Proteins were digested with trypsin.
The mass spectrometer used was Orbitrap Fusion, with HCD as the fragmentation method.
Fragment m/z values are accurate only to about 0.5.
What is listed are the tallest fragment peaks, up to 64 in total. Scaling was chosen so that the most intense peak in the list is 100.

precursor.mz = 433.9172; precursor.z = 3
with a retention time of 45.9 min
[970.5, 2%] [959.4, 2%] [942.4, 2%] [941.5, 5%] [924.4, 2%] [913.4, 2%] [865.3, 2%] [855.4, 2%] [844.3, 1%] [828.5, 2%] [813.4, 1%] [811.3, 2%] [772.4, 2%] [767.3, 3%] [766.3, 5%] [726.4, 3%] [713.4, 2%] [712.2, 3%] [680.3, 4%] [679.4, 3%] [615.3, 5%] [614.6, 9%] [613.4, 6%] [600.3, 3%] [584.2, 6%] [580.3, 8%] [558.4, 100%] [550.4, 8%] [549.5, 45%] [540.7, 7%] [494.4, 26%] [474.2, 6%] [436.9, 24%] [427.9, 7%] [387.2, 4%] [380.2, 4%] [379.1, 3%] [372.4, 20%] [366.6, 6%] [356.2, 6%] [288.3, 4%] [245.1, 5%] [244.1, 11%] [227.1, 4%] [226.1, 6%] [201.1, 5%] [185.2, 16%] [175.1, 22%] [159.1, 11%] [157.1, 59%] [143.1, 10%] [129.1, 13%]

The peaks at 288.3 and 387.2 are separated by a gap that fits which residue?
Gap 98.9: valine (V), residue mass 99.1.

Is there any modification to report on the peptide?
None to report.

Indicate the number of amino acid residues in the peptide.
11 residues.

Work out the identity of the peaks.
175.1: y(1)
288.3: y(2)
387.2: y(3)
474.2: y(4)
372.4: y(6)++
436.9: y(7)++
494.4: y(8)++
558.4: y(9)++
614.6: y(10)++
185.2: b(2)
913.4: b(8)
613.4: y(5)-NH3
970.5: y(8)-NH3
549.5: y(9)-H2O++
157.1: a(2) or y(1)-H2O

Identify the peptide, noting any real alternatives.
AIQDEIRSVIR
Certainty: firm, 99%

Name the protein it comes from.
Mitotic spindle assembly checkpoint protein MAD2A (Mad2l1, Q9Z1B5), residues 123 to 133.

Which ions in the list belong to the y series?
y1, y2, y3, y4, y6, y7, y8, y9 and y10.

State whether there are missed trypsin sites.
Number missed: 1, directly after R7.

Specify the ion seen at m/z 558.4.
At m/z 558.4: y(9)++, corresponding to the last 9 residues (QDEIRSVIR), charge 2+.